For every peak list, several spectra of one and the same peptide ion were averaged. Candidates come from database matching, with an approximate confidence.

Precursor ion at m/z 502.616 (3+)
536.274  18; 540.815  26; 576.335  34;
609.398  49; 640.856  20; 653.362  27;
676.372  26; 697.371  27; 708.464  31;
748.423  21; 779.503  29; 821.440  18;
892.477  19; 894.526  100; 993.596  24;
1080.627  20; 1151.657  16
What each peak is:
| m/z | ion |
|---|---|
| 540.82 | y10++ |
| 576.34 | y11++ |
| 609.40 | y5 |
| 640.86 | y12++ |
| 676.37 | y13++ |
| 708.46 | y6 |
| 779.50 | y7 |
| 894.53 | y8 |
| 993.60 | y9 |
| 1080.63 | y10 |
| 1151.66 | y11 |
Best candidate: GPAEASVDAVHLVLK
Conf.: confident, 99%
Molecular formula: C67H112N18O21
Monoisotopic mass: 1504.8249 Da
Bond coverage: 9 of 14
Stretches of unproven order: G1-P2, H11-K15

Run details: Sample source (organism): Zea mays. Precursor fragmentation: CID.